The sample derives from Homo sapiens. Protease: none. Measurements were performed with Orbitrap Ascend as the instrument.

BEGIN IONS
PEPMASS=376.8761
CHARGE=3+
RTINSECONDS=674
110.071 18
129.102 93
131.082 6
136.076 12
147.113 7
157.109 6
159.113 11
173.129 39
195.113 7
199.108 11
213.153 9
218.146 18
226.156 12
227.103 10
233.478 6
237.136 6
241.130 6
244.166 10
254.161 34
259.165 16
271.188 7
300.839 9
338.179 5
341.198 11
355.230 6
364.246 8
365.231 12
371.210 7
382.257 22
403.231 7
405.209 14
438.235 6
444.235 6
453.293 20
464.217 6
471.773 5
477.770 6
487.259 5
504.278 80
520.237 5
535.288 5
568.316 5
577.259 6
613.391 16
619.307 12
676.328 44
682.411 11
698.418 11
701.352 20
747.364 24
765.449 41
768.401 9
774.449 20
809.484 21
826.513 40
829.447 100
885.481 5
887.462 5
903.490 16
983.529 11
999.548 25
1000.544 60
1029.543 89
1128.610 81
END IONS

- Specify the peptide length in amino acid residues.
  Peptide length = 10 residues.

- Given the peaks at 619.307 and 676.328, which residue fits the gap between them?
  A residue mass of 57.021, that of glycine (G), matches the observed gap of 57.021.

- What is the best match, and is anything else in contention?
  RPKAGDTREV
Estimated probability: 99%
Also possible: n/a

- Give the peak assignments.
  218.146 (b4-H2O 2+), 237.136 (b2-NH3), 254.161 (b2), 364.246 (b3-H2O), 365.231 (b3-NH3), 382.257 (b3), 403.231 (y3), 438.235 (y8 2+), 453.293 (b4), 504.278 (y4), 619.307 (y5), 676.328 (y6), 747.364 (y7), 1128.610 (p)

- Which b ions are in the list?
  b2, b3 and b4.

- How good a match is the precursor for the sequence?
  From the calculated m/z, 376.8755, an error of +1.5 ppm follows.

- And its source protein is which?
  Synemin (SYNM, O15061), residues 448 to 457.

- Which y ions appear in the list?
  y3, y4, y5, y6, y7 and y8.